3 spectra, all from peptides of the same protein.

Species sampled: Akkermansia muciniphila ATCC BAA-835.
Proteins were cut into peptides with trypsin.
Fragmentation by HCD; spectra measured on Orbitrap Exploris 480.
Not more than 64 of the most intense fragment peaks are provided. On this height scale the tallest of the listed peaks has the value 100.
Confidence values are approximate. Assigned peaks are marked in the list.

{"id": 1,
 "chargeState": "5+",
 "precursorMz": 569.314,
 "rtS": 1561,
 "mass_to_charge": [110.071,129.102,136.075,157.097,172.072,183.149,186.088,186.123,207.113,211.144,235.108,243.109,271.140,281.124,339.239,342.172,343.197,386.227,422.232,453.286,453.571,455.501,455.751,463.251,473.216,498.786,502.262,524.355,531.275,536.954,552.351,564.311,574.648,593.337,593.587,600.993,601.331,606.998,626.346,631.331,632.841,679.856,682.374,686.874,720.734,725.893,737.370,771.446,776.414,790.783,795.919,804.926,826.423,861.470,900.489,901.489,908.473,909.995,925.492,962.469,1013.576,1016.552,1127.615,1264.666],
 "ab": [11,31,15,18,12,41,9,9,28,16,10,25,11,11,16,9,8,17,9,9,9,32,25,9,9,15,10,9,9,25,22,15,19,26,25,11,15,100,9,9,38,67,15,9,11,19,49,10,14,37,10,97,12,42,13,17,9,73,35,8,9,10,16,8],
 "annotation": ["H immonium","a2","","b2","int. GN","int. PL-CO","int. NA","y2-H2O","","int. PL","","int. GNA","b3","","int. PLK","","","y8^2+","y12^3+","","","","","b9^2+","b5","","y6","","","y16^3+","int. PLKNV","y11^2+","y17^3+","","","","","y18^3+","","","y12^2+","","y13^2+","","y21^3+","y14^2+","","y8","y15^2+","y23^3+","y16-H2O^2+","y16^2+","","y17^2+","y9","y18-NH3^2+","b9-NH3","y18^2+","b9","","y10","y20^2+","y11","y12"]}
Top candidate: VGNAMPLKNVPLGTSVHNIEIRPGSGGK (confidence 0.99)

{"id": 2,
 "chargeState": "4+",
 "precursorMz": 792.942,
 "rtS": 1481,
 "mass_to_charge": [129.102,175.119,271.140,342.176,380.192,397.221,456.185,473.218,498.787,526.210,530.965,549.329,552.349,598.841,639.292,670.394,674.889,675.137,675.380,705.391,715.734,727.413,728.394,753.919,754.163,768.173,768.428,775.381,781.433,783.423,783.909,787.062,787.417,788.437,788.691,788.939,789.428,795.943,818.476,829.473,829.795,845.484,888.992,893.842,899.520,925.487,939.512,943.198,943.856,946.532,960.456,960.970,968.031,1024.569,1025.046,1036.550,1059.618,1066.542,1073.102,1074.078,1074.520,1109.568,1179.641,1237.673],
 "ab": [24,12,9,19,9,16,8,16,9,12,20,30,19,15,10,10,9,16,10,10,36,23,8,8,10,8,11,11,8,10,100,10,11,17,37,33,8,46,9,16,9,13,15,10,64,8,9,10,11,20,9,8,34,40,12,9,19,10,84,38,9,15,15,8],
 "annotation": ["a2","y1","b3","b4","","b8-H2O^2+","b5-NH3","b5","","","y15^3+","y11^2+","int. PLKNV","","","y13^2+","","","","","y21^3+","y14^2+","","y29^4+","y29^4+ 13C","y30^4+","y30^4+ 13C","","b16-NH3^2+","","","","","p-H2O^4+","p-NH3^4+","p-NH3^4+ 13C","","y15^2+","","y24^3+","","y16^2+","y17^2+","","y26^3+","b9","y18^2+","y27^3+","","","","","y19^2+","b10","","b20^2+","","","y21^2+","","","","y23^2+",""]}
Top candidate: VGNAMPLKNVPLGTSVHNIEIRPGSGGKVAR (confidence 0.99)

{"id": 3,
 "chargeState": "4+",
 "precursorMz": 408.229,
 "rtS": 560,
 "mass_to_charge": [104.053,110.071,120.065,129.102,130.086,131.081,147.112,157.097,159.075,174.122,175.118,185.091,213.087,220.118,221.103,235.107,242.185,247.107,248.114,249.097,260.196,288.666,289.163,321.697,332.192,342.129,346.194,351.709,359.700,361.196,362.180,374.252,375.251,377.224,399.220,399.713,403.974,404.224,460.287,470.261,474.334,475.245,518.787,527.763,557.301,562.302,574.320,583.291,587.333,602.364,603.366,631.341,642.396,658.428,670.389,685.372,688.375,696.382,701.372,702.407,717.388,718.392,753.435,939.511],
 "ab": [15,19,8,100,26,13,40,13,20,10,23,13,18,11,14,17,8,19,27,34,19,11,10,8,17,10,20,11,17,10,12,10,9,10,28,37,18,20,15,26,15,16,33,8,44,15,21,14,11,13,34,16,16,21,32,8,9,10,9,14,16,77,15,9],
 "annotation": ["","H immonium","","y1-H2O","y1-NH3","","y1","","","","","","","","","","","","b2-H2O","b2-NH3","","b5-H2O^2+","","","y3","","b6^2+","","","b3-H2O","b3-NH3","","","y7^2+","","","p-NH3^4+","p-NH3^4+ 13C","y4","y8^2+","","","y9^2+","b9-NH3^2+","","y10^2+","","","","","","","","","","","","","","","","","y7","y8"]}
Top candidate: QHLKSPWGHVKGQK (confidence 0.99)

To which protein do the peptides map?
Large ribosomal subunit protein uL2 (rplB, B2UMT7).

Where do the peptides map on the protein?
VGNAMPLKNVPLGTSVHNIEIRPGSGGK (126-153), VGNAMPLKNVPLGTSVHNIEIRPGSGGKVAR (126-156), QHLKSPWGHVKGQK (246-259).

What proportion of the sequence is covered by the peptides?
45 of its 278 residues (16%).